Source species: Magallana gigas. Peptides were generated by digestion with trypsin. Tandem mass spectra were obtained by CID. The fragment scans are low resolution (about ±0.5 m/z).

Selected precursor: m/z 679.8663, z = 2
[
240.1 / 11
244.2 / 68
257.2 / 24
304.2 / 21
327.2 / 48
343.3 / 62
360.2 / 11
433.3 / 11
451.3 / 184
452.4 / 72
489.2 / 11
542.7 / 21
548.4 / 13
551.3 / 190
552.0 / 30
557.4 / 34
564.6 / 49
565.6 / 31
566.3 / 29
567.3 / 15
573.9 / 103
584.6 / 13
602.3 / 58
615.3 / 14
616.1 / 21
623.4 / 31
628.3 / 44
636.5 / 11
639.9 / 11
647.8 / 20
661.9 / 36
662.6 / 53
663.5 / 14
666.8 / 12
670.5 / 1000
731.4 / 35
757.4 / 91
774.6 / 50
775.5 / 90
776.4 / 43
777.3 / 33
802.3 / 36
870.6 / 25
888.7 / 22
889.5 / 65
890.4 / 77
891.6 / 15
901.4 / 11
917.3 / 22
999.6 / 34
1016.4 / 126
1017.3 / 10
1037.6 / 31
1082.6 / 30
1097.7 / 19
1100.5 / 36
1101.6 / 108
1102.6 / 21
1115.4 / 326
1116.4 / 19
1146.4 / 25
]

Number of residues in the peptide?
12 residues in total.

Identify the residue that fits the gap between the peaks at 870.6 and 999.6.
The observed gap, 129.0, agrees with the residue mass of glutamate (E), 129.0.

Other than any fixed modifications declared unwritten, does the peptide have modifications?
Yes, report oxidation on M3.

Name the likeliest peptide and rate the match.
IVM(ox)ELEADVVPK 0.99

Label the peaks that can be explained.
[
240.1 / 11 unknown
244.2 / 68 y2
257.2 / 24 unknown
304.2 / 21 unknown
327.2 / 48 unknown
343.3 / 62 y3
360.2 / 11 unknown
433.3 / 11 unknown
451.3 / 184 unknown
452.4 / 72 unknown
489.2 / 11 b4
542.7 / 21 unknown
548.4 / 13 unknown
551.3 / 190 unknown
552.0 / 30 unknown
557.4 / 34 y5
564.6 / 49 unknown
565.6 / 31 unknown
566.3 / 29 unknown
567.3 / 15 unknown
573.9 / 103 y10^2
584.6 / 13 unknown
602.3 / 58 b5
615.3 / 14 unknown
616.1 / 21 unknown
623.4 / 31 y11^2
628.3 / 44 y6
636.5 / 11 unknown
639.9 / 11 unknown
647.8 / 20 unknown
661.9 / 36 unknown
662.6 / 53 unknown
663.5 / 14 unknown
666.8 / 12 unknown
670.5 / 1000 parent-H2O^2
731.4 / 35 b6
757.4 / 91 y7
774.6 / 50 unknown
775.5 / 90 unknown
776.4 / 43 unknown
777.3 / 33 unknown
802.3 / 36 b7
870.6 / 25 y8
888.7 / 22 unknown
889.5 / 65 a8
890.4 / 77 unknown
891.6 / 15 unknown
901.4 / 11 unknown
917.3 / 22 b8
999.6 / 34 y9
1016.4 / 126 b9
1017.3 / 10 b9 M+1
1037.6 / 31 unknown
1082.6 / 30 unknown
1097.7 / 19 unknown
1100.5 / 36 unknown
1101.6 / 108 unknown
1102.6 / 21 unknown
1115.4 / 326 b10
1116.4 / 19 b10 M+1
1146.4 / 25 unknown
]

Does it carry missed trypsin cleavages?
Missed sites: 0.

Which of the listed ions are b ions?
b4, b5, b6, b7, b8, b9 and b10.

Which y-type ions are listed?
y2, y3, y5, y6, y7, y8, y9, y10 and y11.